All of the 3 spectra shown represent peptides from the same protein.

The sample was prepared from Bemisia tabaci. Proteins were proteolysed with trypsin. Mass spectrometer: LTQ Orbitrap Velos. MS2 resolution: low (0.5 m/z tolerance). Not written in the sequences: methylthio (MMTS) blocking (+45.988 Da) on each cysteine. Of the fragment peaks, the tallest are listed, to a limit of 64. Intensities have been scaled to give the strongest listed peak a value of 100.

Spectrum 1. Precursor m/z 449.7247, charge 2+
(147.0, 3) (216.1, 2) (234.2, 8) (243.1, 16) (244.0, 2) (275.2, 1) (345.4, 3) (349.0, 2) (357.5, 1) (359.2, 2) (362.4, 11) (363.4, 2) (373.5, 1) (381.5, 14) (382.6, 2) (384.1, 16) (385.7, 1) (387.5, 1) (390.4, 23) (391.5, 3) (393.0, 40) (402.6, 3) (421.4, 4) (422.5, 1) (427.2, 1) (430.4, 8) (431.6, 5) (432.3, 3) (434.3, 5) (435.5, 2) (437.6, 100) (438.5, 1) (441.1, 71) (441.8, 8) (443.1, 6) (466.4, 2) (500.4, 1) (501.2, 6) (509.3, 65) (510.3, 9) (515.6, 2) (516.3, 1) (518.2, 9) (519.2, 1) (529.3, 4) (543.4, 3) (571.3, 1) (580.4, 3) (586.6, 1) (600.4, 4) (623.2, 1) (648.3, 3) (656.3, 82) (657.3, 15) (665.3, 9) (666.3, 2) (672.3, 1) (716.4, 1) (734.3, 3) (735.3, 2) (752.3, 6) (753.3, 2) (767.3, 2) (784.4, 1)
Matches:
1. GGQFGAFSK (0.99)
Peak assignments:
y1 147.0
y2 234.2
b3 243.1
y7 2+ 393.0
y8 2+ 421.4
y4-H2O 434.3
y4-H2O M+1 435.5
parent-H2O 2+ 441.1
b6-NH3 501.2
y5 509.3
y5 M+1 510.3
b6 518.2
b6 M+1 519.2
b7-NH3 648.3
y6 656.3
y6 M+1 657.3
b7 665.3
b7 M+1 666.3
b8-H2O 734.3
b8 752.3
b8 M+1 753.3

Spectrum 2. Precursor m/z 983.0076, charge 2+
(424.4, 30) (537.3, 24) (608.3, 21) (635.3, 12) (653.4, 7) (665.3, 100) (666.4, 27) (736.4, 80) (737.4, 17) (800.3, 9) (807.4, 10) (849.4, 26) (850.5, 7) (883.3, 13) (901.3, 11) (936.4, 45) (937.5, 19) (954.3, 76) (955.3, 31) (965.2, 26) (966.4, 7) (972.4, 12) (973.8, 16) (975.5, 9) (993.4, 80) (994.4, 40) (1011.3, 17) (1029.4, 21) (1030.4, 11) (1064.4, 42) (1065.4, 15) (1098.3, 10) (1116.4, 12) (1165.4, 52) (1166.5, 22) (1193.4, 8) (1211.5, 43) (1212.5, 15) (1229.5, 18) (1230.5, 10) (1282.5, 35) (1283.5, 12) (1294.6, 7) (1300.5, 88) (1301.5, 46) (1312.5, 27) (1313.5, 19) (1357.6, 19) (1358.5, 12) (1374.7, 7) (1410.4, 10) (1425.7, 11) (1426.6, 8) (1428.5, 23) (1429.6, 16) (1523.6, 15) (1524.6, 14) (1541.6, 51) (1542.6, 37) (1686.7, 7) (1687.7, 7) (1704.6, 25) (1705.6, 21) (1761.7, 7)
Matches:
1. AAFSYLFTAGSLAGAIYGGK (0.99)
Peak assignments:
y5 537.3
y6 608.3
b6-H2O 635.3
b6 653.4
y7 665.3
y7 M+1 666.4
y8 736.4
y8 M+1 737.4
b7 800.3
y9 849.4
y9 M+1 850.5
b8-H2O 883.3
b8 901.3
y10 936.4
y10 M+1 937.5
b9-H2O 954.3
b9-H2O M+1 955.3
b9 972.4
parent-H2O 2+ 973.8
y11-H2O 975.5
y11 993.4
y11 M+1 994.4
b10-H2O 1011.3
b10 1029.4
b10 M+1 1030.4
y12 1064.4
y12 M+1 1065.4
b11-H2O 1098.3
b11 1116.4
y13 1165.4
y13 M+1 1166.5
b12-H2O 1211.5
b12-H2O M+1 1212.5
b12 1229.5
b12 M+1 1230.5
b13-H2O 1282.5
b13-H2O M+1 1283.5
y14-H2O 1294.6
b13 1300.5
b13 M+1 1301.5
y14 1312.5
y14 M+1 1313.5
b14 1357.6
b14 M+1 1358.5
y15 1425.7
y15 M+1 1426.6
b15 1428.5
b15 M+1 1429.6
b16-H2O 1523.6
b16-H2O M+1 1524.6
b16 1541.6
b16 M+1 1542.6
b17-H2O 1686.7
b17-H2O M+1 1687.7
b17 1704.6
b17 M+1 1705.6
b18 1761.7

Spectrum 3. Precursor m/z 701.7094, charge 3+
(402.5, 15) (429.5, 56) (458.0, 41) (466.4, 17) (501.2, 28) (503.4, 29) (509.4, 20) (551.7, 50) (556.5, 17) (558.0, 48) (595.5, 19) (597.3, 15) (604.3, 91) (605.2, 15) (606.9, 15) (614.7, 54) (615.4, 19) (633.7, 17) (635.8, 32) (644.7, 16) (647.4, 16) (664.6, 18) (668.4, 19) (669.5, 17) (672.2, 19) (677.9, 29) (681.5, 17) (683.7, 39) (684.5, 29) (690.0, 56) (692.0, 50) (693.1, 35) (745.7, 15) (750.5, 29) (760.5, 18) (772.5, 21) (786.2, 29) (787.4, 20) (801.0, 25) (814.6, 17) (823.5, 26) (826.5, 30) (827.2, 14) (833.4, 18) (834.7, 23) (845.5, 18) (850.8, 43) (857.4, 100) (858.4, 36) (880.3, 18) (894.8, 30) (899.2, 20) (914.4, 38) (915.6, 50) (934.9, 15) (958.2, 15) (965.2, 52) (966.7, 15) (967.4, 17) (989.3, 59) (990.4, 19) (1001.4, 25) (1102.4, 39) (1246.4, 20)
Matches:
1. AVSSINNFGVISGPGVTTQVR (0.99)
Peak assignments:
y9 2+ or b5 458.0
y10 2+ 501.2
y4 503.4
b11 2+ 551.7
y11 2+ 558.0
b12 2+ 595.5
y5 604.3
y5 M+1 605.2
b13-H2O 2+ 614.7
y13 2+ 635.8
b14 2+ 672.2
b15-H2O 2+ 692.0
b16 2+ 750.5
y7 760.5
b17 2+ 801.0
y16 2+ 823.5
b8 833.4
y8 857.4
y8 M+1 858.4
y17 2+ 880.3
y9 914.4
b19 2+ 915.6
b20 2+ 965.2
y19 2+ 967.4
b10 989.3
b10 M+1 990.4
y10 1001.4
b11 1102.4
b13 1246.4

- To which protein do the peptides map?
  Cytochrome b-c1 complex subunit Rieske, mitochondrial (BEMITA_LOCUS2088, A0A9P0A266).

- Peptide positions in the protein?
  GGQFGAFSK (8-16), AVSSINNFGVISGPGVTTQVR (58-78), AAFSYLFTAGSLAGAIYGGK (112-131).

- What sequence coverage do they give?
  50 of 275 residues, which is 18%.